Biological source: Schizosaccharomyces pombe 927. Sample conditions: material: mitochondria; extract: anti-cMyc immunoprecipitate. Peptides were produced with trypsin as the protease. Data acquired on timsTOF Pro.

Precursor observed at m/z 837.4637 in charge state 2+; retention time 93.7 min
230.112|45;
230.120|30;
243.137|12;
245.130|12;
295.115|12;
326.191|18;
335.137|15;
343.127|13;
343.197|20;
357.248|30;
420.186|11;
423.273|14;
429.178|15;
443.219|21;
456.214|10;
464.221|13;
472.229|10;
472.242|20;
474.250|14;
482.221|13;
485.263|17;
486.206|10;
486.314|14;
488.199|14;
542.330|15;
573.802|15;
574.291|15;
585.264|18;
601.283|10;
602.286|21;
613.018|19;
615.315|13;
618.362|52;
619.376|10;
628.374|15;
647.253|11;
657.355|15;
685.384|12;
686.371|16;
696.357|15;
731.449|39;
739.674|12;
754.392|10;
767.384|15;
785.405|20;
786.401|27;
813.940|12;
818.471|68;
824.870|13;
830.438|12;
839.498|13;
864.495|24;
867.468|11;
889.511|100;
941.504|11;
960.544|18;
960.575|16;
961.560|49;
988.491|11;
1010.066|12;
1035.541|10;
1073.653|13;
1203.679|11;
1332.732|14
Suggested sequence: TQIEELAASINFPLK
Chance of being right: 0.99
Could also be: none close
Mods: none; Molecular formula: C76H124N18O24; Theoretical neutral mass: 1672.9036 Da; Precursor error: +5.5 ppm; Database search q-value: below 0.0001; Observed mass: 1672.913 Da
Peak labels: {"y8": 889.511, "y7": 818.471, "y5": 618.362, "b2": 230.112, "y6": 731.449, "y3": 357.248, "b4": 472.242, "b3": 343.197, "b7": 785.405, "y9": 960.544, "internal IEEL": 485.263, "y12-H2O^2": 657.355, "b7-H2O": 767.384, "b6-H2O": 696.357, "y10": 1073.653, "b5": 601.283}